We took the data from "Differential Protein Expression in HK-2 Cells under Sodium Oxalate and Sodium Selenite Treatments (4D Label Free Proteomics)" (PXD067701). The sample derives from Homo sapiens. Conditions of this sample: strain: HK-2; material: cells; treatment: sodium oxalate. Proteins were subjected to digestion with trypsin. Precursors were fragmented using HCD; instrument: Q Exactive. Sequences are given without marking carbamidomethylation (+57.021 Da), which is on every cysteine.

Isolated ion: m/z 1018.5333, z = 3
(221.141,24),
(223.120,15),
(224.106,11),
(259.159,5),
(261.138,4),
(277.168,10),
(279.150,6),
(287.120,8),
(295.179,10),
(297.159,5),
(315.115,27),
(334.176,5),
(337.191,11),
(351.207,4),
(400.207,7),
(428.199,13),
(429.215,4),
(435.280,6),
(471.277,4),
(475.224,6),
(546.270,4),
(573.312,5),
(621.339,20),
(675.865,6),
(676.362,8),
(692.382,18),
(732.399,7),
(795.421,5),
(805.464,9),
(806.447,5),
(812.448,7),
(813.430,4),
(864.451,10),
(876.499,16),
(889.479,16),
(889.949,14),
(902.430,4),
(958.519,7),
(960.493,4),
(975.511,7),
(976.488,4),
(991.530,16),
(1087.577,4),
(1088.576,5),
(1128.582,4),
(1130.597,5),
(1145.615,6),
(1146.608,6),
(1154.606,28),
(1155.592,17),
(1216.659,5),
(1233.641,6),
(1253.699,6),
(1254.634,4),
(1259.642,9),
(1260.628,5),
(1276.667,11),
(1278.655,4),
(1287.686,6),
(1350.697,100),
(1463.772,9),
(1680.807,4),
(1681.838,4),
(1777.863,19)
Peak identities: [(435.280, "y3"), (621.339, "y5"), (692.382, "y6"), (805.464, "y7"), (876.499, "y8"), (991.530, "y9"), (1154.606, "y10"), (1350.697, "y12"), (675.865, "y12²⁺"), (1463.772, "y13"), (732.399, "y13²⁺"), (1777.863, "y16"), (471.277, "b3"), (812.448, "b7"), (975.511, "b8"), (1088.576, "b9"), (1145.615, "b10"), (573.312, "b10²⁺"), (1276.667, "b11"), (1254.634, "y23-H2O²⁺"), (795.421, "b7-NH3"), (1128.582, "b10-NH3"), (1259.642, "b11-NH3"), (315.115, "internal PGC"), (334.176, "internal YLG"), (428.199, "internal PGCL"), (475.224, "internal PVYD"), (676.362, "y12²⁺ isotope")]
Plausible peptides: {"[Carbamyl]-WLKGQGVYLGMPGCLPVYDALAGEFIR": "about even", "WLK[Carbamyl]GQGVYLGMPGCLPVYDALAGEFIR": "less likely"}
The peaks do not settle the modification site.
Protein: Endoplasmic reticulum resident protein 29 (ERP29, P30040)
Residues: 144-170